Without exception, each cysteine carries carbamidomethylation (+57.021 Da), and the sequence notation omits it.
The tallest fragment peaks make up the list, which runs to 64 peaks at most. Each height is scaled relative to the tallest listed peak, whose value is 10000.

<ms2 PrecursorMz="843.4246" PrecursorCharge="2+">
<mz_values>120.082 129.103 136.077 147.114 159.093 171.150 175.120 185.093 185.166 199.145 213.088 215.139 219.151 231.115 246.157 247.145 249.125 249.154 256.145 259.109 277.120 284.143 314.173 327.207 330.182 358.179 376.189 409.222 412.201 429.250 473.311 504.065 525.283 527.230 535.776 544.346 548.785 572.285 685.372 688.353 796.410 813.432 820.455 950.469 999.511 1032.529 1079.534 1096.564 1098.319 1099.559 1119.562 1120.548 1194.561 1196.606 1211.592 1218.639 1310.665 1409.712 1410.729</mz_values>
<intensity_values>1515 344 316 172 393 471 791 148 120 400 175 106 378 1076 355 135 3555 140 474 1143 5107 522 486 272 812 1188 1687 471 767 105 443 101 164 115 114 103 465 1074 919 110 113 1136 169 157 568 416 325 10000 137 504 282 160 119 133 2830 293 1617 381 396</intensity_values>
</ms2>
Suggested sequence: EFVVDPWQIYYAR, 99%
Chemical formula: C82H112N18O21
Bond coverage: 11 of 12
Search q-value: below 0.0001
Order not shown by the fragments: E1-F2
Fragment annotation: 175.120 -> y1+, 246.157 -> y2+, 409.222 -> y3+, 572.285 -> y4+, 685.372 -> y5+, 813.432 -> y6+, 999.511 -> y7+, 1096.564 -> y8+, 548.785 -> y8++, 1211.592 -> y9+, 1310.665 -> y10+, 277.120 -> b2+, 376.189 -> b3+, 796.410 -> y6-NH3+, 1079.534 -> y8-NH3+, 1194.561 -> y9-NH3+, 259.109 -> b2-H2O+, 358.179 -> b3-H2O+, 249.125 -> a2+, 171.150 -> internal VV-CO, 185.093 -> internal DP-CO, 199.145 -> internal VV, 213.088 -> internal DP, 219.151 -> internal FV-CO, 247.145 -> internal FV, 256.145 -> internal PW-CO, 284.143 -> internal PW, 314.173 -> internal VVD, 412.201 -> internal PWQ, 525.283 -> internal PWQI, 527.230 -> internal DPWQ, 688.353 -> internal PWQIY, 120.082 -> imm. F, 136.077 -> imm. Y, 159.093 -> imm. W

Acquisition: The sample derives from Arabidopsis thaliana. Sample conditions: strain: Col-0; genotype: wild type; material: seedlings (cotyledons); treatment: lincomycin; time: 6 days after sowing; extract: soluble protein fraction. Cleavage enzyme: trypsin. The mass spectrometer was Q Exactive.